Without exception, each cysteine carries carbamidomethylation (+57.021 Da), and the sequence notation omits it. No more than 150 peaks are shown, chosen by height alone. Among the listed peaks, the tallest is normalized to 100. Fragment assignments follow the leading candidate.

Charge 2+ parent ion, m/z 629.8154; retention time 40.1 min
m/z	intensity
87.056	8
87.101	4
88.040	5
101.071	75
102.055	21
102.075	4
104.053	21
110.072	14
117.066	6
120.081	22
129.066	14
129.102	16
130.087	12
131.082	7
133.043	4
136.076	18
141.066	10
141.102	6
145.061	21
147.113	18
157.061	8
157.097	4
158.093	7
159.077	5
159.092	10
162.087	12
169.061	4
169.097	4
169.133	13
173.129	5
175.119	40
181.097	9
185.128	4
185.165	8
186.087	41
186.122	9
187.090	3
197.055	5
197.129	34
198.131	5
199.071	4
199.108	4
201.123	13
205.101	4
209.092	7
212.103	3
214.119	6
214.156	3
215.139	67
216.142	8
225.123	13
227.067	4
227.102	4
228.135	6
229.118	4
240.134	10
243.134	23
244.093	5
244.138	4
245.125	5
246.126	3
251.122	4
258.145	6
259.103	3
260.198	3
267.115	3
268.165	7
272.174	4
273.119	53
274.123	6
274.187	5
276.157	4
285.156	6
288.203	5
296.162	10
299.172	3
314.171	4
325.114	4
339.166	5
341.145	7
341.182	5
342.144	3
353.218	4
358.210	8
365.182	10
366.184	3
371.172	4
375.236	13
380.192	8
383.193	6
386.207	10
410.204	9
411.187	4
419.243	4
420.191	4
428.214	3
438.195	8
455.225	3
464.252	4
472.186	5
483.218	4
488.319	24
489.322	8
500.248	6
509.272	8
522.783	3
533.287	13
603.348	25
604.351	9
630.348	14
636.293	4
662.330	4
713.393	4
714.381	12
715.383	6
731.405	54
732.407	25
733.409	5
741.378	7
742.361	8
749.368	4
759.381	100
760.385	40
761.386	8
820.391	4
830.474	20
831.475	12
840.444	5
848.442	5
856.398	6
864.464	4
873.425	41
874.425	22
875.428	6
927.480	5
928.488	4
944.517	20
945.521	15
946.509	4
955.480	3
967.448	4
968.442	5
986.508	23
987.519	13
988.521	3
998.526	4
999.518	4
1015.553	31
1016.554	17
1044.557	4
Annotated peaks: y1 +R (175.12); y2 +L (288.20); y3 +M (419.24); y4 +N (533.29); y5 +E (662.33); y6 +P (759.38); y6^2 (380.19); y7 +N (873.43); y8 +L (986.51); b2 +SG (145.06); b3 +Q (273.12); b4 +L (386.21); b5 +N (500.25); y1-17 (158.09); y6-18 (741.38); y6-17 (742.36); y7-17 (856.40); y7-18^2 (428.21); b5-17 (483.22); a2 (117.07); a3 (245.13); a4 (358.21); int. GQL (299.17); int. NPE (341.15); int. PENM (472.19); imm N (87.06); imm Q (101.07); imm E (102.06); imm M (104.05); imm Q M+1 (102.08); b3 M+1 (274.12); y6 M+1 (760.39); y6 M+2 (761.39); y7 M+1 (874.43); y7 M+2 (875.43); y8 M+1 (987.52); y8 M+2 (988.52)
Best hit: SGQLNPENMLR
Assignment confidence: 99%
Molecular formula: C51H87N17O18S
Precursor error: +2.1 ppm
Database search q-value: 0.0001
Measured neutral mass: 1257.616 Da
Residues the ladder does not order: S1-G2

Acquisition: Digestion enzyme: trypsin. Fragmentation type: HCD.